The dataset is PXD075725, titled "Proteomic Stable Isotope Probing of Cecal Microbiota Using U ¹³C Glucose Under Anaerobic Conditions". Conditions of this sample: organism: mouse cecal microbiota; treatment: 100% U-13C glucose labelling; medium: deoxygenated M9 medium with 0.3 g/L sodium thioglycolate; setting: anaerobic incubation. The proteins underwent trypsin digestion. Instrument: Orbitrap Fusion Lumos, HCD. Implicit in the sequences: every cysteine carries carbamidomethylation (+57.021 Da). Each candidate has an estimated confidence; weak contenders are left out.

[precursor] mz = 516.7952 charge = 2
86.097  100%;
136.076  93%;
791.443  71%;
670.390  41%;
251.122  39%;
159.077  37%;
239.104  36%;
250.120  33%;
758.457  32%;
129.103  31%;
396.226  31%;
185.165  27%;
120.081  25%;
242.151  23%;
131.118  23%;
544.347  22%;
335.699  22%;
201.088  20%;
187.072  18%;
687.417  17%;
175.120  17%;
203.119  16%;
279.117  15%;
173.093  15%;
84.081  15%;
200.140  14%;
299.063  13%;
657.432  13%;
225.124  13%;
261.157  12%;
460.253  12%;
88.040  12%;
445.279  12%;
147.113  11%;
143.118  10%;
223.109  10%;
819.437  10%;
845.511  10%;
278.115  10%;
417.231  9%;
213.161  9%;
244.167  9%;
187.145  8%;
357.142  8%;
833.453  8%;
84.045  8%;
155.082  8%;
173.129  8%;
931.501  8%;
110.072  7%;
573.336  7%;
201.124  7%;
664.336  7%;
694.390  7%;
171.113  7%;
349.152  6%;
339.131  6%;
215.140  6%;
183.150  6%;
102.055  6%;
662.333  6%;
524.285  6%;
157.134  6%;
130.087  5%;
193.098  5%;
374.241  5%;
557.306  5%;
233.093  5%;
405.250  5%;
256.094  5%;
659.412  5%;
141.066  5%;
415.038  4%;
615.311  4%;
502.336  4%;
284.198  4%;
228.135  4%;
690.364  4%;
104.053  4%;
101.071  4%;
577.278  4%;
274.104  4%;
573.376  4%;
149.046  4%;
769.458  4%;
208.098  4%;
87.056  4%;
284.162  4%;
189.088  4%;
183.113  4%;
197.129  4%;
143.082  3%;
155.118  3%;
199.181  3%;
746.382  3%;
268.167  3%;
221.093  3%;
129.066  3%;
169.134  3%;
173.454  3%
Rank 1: DASTIVAINK picked at isotope +1 (high)
Molecular formula: C44H78N12O16; Neutral mass: 1031.576 Da (M+1 peak); Order not shown by the fragments: D1-A2
Fragment annotation:
- 84.081: imm. K-NH3
- 86.097: imm. L/I
- 87.056: imm. N
- 88.040: a1
- 129.103: y1-H2O
- 130.087: y1-NH3
- 147.113: y1
- 159.077: a2
- 187.072: b2
- 256.094: b3-H2O
- 261.157: y2
- 274.104: b3
- 284.198: int IVA
- 357.142: b4-H2O
- 374.241: y3
- 445.279: y4
- 544.347: y5
- 657.432: y6
- 845.511: y8